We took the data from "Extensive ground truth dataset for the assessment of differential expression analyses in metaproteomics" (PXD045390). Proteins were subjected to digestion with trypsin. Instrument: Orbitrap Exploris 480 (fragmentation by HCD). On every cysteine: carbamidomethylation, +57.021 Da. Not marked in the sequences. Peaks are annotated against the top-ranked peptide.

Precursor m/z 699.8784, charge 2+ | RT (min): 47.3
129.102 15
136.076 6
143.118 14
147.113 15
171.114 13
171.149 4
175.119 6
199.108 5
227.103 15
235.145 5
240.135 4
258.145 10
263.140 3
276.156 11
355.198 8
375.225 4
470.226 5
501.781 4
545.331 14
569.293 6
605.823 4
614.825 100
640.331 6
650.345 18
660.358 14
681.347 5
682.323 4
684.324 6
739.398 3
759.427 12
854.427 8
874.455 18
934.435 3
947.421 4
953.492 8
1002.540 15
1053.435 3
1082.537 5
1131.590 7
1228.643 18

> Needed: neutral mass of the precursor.
1397.742 Da [(m/z − 1.00728) × 2].

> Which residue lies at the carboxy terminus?
It is lysine (K).

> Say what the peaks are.
ion	m/z
y1	147.11
y2	276.16
y3	375.23
y5	545.33
y6	660.36
y7	759.43
y8	874.46
y9	1002.54
y9²⁺	501.78
y10	1131.59
y11	1228.64
y11²⁺	614.83
y12²⁺	650.35
b2	171.11
b6	640.33
b7	739.40
b8	854.43
y1-H2O	129.10
y2-H2O	258.15
y11-H2O²⁺	605.82
a2	143.12
PE-CO internal	199.11
PE internal	227.10
PEK internal	355.20
PEKD internal	470.23
PEKDV internal	569.29
PEKDVN(deam) internal	684.32

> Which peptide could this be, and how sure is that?
VAPEKDVN(deam)GLVEK - confident, 99%